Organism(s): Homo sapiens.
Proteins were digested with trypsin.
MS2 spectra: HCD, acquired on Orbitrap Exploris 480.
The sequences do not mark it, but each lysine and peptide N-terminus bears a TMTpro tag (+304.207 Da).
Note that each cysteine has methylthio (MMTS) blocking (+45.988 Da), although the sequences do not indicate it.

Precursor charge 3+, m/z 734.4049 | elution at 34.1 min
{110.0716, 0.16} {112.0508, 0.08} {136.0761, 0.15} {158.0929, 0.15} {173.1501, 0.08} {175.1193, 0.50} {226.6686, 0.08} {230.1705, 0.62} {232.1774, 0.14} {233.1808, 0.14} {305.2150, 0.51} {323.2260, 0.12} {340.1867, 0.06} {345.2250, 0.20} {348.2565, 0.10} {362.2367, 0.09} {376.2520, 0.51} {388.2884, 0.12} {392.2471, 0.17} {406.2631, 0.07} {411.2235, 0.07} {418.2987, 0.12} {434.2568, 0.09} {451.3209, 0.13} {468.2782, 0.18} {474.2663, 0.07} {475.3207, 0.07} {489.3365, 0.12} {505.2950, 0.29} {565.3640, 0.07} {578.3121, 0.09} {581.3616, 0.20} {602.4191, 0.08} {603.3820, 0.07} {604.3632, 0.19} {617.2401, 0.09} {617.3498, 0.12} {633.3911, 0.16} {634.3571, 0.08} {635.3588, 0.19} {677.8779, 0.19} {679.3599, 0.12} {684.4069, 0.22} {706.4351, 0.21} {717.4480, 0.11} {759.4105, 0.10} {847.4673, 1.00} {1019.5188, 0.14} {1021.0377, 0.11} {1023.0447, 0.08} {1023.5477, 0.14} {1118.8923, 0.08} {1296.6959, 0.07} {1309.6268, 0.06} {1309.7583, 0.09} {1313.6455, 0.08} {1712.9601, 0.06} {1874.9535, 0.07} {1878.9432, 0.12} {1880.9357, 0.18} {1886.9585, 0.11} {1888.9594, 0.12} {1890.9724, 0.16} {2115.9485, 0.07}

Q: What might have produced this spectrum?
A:
- SGETAKGDYPLEAVR	very high

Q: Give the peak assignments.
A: y1 +R = 175.1193 | y3 +AV = 345.2250 | y4 +E = 474.2663 | y6 +PL = 684.4069 | y7 +Y = 847.4673 | y9 +GD = 1019.5188 | b1 +S = 392.2471 | b3 +GE = 578.3121 | b4 +T = 679.3599 | b8 2+ = 677.8779 | b9 2+ +Y = 759.4105 | y1-NH3 = 158.0929 | PLE internal = 340.1867 | PLEA internal = 411.2235 | imm. Y = 136.0761 | cleaved tag = 305.2150

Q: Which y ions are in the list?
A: y1, y3, y4, y6, y7 and y9.